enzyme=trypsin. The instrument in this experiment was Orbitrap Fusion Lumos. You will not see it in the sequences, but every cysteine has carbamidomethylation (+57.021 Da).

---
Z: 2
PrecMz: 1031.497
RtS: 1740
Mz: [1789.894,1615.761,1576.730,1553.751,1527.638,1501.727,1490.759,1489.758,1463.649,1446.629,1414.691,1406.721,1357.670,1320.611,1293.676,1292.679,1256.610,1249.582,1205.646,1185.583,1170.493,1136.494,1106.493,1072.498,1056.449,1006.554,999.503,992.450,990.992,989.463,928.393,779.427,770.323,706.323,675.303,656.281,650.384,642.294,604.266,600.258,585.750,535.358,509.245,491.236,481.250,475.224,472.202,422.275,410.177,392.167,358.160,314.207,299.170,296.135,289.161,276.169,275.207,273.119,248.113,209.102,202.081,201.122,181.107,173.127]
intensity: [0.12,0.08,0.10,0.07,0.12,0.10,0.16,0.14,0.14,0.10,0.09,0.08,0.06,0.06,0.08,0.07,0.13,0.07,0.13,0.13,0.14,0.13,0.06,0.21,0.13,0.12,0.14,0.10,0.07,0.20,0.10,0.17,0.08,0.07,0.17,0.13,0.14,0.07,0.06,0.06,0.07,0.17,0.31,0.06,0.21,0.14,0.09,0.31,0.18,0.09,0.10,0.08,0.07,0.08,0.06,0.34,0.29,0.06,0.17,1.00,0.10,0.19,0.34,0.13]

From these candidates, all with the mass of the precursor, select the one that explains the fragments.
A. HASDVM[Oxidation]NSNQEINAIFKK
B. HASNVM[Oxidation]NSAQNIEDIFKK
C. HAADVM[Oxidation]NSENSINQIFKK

Answer: B
b and y ions with a match: 6 for A, 22 for B and 5 for C.

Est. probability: 99%
Ion assignments: 181.107 a2, 202.081 int(SN), 209.102 b2, 273.119 int(ASN), 275.207 y2, 276.169 int(FK), 296.135 b3, 358.160 int(IED), 392.167 b4-H2O, 410.177 b4, 422.275 y3, 472.202 int(NIED), 481.250 a5, 491.236 b5-H2O, 509.245 b5, 535.358 y4, 585.750 b11^2, 642.294 b12^2, 650.384 y5, 656.281 b6, 706.323 b7-CH4SO, 770.323 b7, 779.427 y6, 928.393 b9, 992.450 b10-CH4SO, 999.503 p-CH4SO^2, 1006.554 y8, 1056.449 b10, 1106.493 b11-CH4SO, 1170.493 b11, 1205.646 y10, 1292.679 y11, 1293.676 y11 13C, 1406.721 y12, 1463.649 b14-CH4SO, 1489.758 y13-CH4SO, 1490.759 y13-CH4SO 13C, 1527.638 b14, 1553.751 y13, 1576.730 b15-CH4SO, 1789.894 y16-CH4SO
Probable co-eluting peptide: TVLANSGTAIM[Oxidation]GSAVAEGENR, charge 2, m/z 1032.50; its peaks: 201.122 b2, 289.161 y2, 314.207 b3, 475.224 y4, 604.266 y5, 675.303 y6, 989.463 y10, 1136.494 y11, 1249.582 y12, 1320.611 y13